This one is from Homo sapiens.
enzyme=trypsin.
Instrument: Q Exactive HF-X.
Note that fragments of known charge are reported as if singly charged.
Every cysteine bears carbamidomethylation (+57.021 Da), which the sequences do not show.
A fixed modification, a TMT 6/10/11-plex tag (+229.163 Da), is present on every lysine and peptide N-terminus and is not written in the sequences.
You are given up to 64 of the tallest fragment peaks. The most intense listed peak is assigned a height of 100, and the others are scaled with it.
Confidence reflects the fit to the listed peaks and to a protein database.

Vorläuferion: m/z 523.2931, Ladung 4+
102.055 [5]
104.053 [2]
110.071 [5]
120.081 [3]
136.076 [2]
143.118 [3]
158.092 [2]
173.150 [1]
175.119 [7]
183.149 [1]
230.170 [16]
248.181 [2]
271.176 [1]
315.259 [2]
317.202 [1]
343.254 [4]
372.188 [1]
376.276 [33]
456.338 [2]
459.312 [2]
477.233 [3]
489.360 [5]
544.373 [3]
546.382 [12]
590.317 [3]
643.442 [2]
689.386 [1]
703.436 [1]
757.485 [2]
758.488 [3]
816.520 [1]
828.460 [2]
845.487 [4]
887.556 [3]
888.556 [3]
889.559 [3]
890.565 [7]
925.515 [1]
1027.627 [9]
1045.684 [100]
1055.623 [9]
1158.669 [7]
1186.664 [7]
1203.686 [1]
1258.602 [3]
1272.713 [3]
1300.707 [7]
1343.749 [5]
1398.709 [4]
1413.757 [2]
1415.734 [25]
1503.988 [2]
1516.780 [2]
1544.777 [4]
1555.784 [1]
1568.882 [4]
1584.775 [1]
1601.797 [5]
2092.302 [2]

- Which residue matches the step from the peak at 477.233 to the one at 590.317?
  The gap equals 113.084 and corresponds to leucine or isoleucine (L/I), which has a residue mass of 113.084.

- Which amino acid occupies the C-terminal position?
  Lysine, K.

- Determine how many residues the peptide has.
  14 residues long.

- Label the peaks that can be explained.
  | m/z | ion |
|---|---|
| 102.055 | immonium E |
| 104.053 | immonium M |
| 230.170 | intact tag |
| 317.202 | b1 |
| 376.276 | y1 |
| 477.233 | b2 |
| 489.360 | y2 |
| 546.382 | y3 |
| 590.317 | b3 |
| 689.386 | b4 |
| 828.460 | b5-NH3 |
| 845.487 | b5 |
| 925.515 | b6-NH3 |
| 1027.627 | a7 |
| 1055.623 | b7 |
| 1158.669 | a8 |
| 1186.664 | b8 |
| 1272.713 | a9 |
| 1300.707 | b9 |
| 1398.709 | b10-NH3 |
| 1415.734 | b10 |
| 1516.780 | a11 |
| 1544.777 | b11 |
| 1584.775 | b12-NH3 |
| 1601.797 | b12 |

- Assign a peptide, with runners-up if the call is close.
  SCLVRPLMNDEGLK, 99%

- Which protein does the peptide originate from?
  Aldehyde dehydrogenase, dimeric NADP-preferring (ALDH3A1, P30838), residues 427 to 440.

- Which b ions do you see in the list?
  b1, b2, b3, b4, b5, b7, b8, b9, b10, b11 and b12.